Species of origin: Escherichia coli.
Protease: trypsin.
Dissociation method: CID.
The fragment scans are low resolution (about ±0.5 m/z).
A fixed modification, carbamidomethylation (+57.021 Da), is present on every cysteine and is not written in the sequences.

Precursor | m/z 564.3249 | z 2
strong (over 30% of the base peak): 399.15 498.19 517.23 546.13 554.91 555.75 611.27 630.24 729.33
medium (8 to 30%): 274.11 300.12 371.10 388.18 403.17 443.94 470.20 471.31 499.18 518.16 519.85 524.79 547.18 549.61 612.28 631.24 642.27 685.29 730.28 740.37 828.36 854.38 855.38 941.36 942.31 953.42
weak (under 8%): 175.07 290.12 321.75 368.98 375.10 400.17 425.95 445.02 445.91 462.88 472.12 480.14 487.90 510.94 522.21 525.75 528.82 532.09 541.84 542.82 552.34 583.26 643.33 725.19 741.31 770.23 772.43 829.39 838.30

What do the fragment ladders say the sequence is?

Neutral precursor mass: 1126.635 Da, from m/z 564.3249 at charge 2+.

Start at 19.018 (water plus a proton) and follow the y series from the C-terminus:
y1 175.07: +156.05 = R
y2 274.11: +99.04 = V
y3 388.18: +114.07 = N
y4 517.23: +129.05 = E
y5 630.24: +113.01 = L/I
y6 729.33: +99.09 = V
y7 828.36: +99.03 = V
y8 941.36: +113.00 = L/I
Final y -> MH+: 186.28 = a gap (could be W, or A + D, or E + G, or S + V, in either order)

With a proton (1.007) as the starting point, the b ladder from the N-terminus reads:
b? 300.12: +299.11 = a gap (could be L/I + W, in either order)
b? 399.15: +99.03 = V
b? 498.19: +99.04 = V
b? 611.27: +113.08 = L/I
b? 740.37: +129.10 = E
b? 854.38: +114.01 = N
b? 953.42: +99.04 = V
How far from the last b ion to MH+ minus water? 156.21 = R

Together the steps give {186.28}LVVLENVR, with each open stretch written as its mass. Any L could be I.

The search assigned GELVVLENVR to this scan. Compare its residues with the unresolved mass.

186.28 = GE (calculated 186.064)
Peptide mass: 1126.635 Da (calculated).

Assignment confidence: 0.99
Annotated peaks:
* 175.07 = y1
* 274.11 = y2
* 300.12 = b3
* 371.10 = y3-NH3 or a4
* 388.18 = y3
* 399.15 = b4
* 400.17 = b4 M+1
* 470.20 = a5
* 471.31 = y8²⁺
* 480.14 = b5-H2O
* 498.19 = b5
* 517.23 = y4
* 518.16 = y4 M+1
* 554.91 = precursor-H2O²⁺
* 611.27 = b6
* 630.24 = y5
* 631.24 = y5 M+1
* 729.33 = y6
* 730.28 = y6 M+1
* 740.37 = b7
* 741.31 = b7 M+1
* 828.36 = y7
* 829.39 = y7 M+1
* 854.38 = b8
* 941.36 = y8
* 953.42 = b9